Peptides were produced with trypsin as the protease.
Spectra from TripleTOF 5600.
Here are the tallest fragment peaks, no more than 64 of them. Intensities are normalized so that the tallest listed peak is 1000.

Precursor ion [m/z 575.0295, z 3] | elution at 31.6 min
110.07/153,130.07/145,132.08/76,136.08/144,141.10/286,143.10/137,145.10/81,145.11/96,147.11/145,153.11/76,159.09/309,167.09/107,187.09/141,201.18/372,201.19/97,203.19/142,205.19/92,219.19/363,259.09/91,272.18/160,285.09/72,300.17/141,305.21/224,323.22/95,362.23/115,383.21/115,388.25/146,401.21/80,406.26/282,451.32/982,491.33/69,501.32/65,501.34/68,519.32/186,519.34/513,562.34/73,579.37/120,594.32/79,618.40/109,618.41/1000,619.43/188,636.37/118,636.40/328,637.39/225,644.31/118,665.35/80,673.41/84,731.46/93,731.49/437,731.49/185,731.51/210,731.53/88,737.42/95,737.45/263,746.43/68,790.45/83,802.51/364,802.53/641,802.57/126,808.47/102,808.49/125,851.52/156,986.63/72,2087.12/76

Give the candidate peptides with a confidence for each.
(+304.21)-TIVLALATGQK(+304.21) (confidence 0.99)

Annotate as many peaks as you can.
451.32 (y1 +K(+304.21)) | 579.37 (y2 +Q) | 636.40 (y3 +G) | 737.45 (y4 +T) | 808.49 (y5 +A) | 406.26 (b1 +(+304.21)-T) | 519.34 (b2 +I) | 618.41 (b3 +V) | 731.49 (b4 +L) | 802.53 (b5 +A) | 305.21 (tag ion)

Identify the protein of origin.
Sec16 Sec23-binding domain-containing protein (Ahy_A03g016018, A0A445E1Z9), residues 719 to 729 (not unique: other genes encoding it, 1).